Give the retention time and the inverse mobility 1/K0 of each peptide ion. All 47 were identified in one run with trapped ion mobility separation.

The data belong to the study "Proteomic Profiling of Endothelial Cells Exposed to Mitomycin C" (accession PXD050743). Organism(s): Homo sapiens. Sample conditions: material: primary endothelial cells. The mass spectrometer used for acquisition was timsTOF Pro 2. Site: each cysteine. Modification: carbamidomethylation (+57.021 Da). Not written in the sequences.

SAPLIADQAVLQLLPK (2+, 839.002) RT 60.2 min; 1/K0 = 1.180
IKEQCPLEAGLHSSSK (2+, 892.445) RT 14.0 min; 1/K0 = 1.104
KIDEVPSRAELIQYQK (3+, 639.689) RT 22.6 min; 1/K0 = 0.892
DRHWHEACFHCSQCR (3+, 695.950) RT 8.4 min; 1/K0 = 0.914
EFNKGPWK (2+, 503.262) RT 13.2 min; 1/K0 = 0.822
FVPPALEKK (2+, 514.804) RT 18.0 min; 1/K0 = 0.879
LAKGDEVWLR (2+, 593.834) RT 21.6 min; 1/K0 = 0.947
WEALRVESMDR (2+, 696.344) RT 26.4 min; 1/K0 = 0.973
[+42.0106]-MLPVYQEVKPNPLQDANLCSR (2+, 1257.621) RT 53.8 min; 1/K0 = 1.385
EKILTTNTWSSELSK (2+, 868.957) RT 29.0 min; 1/K0 = 1.112
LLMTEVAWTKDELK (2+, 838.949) RT 41.8 min; 1/K0 = 1.141
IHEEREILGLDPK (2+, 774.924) RT 22.0 min; 1/K0 = 1.083
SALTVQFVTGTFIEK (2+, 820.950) RT 53.5 min; 1/K0 = 1.078
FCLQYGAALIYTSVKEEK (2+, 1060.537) RT 51.8 min; 1/K0 = 1.344
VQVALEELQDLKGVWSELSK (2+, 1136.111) RT 60.7 min; 1/K0 = 1.310
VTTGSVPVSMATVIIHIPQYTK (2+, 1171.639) RT 56.2 min; 1/K0 = 1.451
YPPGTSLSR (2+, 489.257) RT 12.5 min; 1/K0 = 0.832
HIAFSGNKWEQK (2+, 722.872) RT 13.9 min; 1/K0 = 1.056
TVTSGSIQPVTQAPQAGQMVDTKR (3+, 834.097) RT 24.7 min; 1/K0 = 1.039
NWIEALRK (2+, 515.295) RT 26.0 min; 1/K0 = 0.860
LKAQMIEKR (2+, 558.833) RT 8.6 min; 1/K0 = 0.915
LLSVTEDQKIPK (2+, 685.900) RT 21.3 min; 1/K0 = 1.052
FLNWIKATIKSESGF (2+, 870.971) RT 63.6 min; 1/K0 = 1.109
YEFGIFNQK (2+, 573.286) RT 37.9 min; 1/K0 = 0.898
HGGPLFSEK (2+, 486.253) RT 12.5 min; 1/K0 = 0.841
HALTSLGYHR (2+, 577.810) RT 11.3 min; 1/K0 = 0.940
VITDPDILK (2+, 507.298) RT 28.7 min; 1/K0 = 0.844
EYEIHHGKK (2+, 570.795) RT 2.7 min; 1/K0 = 0.867
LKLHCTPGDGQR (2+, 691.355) RT 8.1 min; 1/K0 = 0.969
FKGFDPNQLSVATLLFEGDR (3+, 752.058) RT 60.2 min; 1/K0 = 0.937
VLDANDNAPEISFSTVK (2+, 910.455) RT 37.1 min; 1/K0 = 1.126
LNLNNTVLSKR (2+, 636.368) RT 21.8 min; 1/K0 = 0.958
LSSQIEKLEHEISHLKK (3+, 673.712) RT 32.7 min; 1/K0 = 0.932
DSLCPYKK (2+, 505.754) RT 9.0 min; 1/K0 = 0.859
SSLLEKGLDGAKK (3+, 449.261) RT 15.5 min; 1/K0 = 0.749
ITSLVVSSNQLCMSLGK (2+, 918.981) RT 45.7 min; 1/K0 = 1.156
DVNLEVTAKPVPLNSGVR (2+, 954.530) RT 34.2 min; 1/K0 = 1.185
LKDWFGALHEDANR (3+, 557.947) RT 30.7 min; 1/K0 = 0.834
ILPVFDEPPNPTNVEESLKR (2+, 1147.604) RT 49.1 min; 1/K0 = 1.310
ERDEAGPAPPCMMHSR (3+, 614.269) RT 13.0 min; 1/K0 = 0.830
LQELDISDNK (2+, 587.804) RT 28.5 min; 1/K0 = 0.878
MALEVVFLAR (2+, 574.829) RT 54.5 min; 1/K0 = 0.884
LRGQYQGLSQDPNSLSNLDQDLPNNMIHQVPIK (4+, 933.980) RT 49.1 min; 1/K0 = 1.076
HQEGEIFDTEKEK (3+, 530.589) RT 11.3 min; 1/K0 = 0.843
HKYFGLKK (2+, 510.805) RT 7.7 min; 1/K0 = 0.851
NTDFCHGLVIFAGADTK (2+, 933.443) RT 43.5 min; 1/K0 = 1.132
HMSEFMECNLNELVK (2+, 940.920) RT 41.2 min; 1/K0 = 1.147